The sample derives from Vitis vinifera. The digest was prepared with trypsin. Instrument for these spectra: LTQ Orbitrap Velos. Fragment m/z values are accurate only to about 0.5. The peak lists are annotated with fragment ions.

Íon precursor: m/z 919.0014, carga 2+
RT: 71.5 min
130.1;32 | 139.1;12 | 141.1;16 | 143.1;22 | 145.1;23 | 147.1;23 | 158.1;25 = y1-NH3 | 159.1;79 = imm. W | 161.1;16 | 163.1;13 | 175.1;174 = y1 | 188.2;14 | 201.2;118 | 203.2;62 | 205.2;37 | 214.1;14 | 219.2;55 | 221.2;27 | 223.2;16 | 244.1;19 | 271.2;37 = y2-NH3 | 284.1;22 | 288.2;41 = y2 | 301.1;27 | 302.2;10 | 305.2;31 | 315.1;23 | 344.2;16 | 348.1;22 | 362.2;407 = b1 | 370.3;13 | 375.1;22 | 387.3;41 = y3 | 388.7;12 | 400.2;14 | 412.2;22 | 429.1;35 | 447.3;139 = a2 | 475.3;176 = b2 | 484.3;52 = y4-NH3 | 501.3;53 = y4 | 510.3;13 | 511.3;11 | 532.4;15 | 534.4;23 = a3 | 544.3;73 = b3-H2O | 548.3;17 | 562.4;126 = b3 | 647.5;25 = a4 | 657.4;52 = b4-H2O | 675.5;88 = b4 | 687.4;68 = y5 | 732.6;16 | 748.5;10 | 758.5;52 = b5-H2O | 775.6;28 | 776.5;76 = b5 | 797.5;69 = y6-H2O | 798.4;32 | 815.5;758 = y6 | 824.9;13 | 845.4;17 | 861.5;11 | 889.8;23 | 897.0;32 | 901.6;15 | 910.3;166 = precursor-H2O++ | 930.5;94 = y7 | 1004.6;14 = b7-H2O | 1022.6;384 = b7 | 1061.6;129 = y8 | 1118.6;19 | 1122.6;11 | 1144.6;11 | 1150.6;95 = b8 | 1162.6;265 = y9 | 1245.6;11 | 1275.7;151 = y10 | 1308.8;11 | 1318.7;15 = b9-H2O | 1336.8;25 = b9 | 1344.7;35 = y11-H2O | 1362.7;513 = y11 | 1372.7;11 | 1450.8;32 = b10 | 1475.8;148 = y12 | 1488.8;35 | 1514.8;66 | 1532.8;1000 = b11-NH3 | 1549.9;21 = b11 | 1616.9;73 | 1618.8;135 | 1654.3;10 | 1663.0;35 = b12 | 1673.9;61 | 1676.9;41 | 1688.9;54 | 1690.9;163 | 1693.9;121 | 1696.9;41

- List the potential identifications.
    [iTRAQ8plex]-GISLTMDQWNVLR	0.99

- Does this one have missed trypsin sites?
  None present.